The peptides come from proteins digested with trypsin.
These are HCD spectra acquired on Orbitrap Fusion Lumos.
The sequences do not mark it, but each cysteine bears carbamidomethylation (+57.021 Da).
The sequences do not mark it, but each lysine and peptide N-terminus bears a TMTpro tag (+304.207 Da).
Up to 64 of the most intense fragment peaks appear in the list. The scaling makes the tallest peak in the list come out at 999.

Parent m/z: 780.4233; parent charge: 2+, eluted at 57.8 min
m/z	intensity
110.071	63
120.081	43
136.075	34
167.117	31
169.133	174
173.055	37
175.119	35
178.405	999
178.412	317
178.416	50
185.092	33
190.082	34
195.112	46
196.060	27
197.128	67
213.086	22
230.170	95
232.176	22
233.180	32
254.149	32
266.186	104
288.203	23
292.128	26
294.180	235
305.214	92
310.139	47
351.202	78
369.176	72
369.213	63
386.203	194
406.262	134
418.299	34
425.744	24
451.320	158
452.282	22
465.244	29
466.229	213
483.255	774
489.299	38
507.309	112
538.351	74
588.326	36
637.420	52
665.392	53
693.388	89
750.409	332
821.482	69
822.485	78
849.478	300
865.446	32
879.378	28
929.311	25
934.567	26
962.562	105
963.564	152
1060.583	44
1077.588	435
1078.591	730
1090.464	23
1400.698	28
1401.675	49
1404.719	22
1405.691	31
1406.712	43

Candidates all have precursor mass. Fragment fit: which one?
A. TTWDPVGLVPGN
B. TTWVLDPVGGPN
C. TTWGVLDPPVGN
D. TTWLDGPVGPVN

It is C, TTWGVLDPPVGN.

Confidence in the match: almost certain
Matched peaks: y2-17 173.055, y2 190.082, PVG internal 254.149, PPV internal 294.180, whole tag 305.214, DPP internal 310.139, PPVG internal 351.202, y4-17 369.176, y4 386.203, b1 406.262, y5-17 466.229, y5 483.255, b2-18 489.299, b2 507.309, a3 665.392, b3 693.388, b4 750.409, a5 821.482, b5 849.478, a6 934.567, b6 962.562, b7 1077.588